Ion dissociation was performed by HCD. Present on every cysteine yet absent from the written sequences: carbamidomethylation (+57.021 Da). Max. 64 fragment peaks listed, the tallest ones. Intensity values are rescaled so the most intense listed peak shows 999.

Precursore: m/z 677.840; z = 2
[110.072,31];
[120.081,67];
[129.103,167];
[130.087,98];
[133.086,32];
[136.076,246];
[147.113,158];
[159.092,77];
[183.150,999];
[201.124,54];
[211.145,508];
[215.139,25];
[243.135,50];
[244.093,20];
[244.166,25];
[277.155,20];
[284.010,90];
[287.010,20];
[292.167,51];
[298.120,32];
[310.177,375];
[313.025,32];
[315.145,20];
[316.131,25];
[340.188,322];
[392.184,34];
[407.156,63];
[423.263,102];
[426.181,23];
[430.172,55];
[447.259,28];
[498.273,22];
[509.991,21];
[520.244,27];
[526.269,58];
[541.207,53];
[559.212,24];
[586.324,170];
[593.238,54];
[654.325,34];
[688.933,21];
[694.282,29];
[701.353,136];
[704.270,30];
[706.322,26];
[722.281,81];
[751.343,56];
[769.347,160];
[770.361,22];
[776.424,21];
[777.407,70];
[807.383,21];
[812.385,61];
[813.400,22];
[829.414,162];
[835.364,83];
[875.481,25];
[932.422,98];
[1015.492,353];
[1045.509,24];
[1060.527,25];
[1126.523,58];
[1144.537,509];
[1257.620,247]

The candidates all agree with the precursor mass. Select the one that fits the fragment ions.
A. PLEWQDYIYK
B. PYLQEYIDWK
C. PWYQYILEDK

Pick A, PLEWQDYIYK.

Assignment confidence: 0.99
Peak assignments:
| m/z | ion |
|---|---|
| 129.103 | y1-H2O |
| 130.087 | y1-NH3 |
| 136.076 | Imm-Y |
| 147.113 | y1 |
| 159.092 | Imm-W |
| 183.150 | a2 |
| 211.145 | b2 |
| 215.139 | int LE-CO |
| 243.135 | int LE |
| 244.093 | int QD |
| 277.155 | int YI |
| 292.167 | y2-H2O |
| 298.120 | int EW-H2O |
| 310.177 | y2 |
| 315.145 | int WQ |
| 316.131 | int EW |
| 340.188 | b3 |
| 392.184 | int DYI |
| 407.156 | int QDY |
| 423.263 | y3 |
| 430.172 | int WQD |
| 498.273 | a4 |
| 520.244 | int QDYI |
| 526.269 | b4 |
| 586.324 | y4 |
| 593.238 | int WQDY |
| 654.325 | b5 |
| 701.353 | y5 |
| 751.343 | b6-H2O |
| 769.347 | b6 |
| 812.385 | y6-NH3 |
| 829.414 | y6 |
| 932.422 | b7 |
| 1015.492 | y7 |
| 1045.509 | b8 |
| 1126.523 | y8-H2O |
| 1144.537 | y8 |
| 1257.620 | y9 |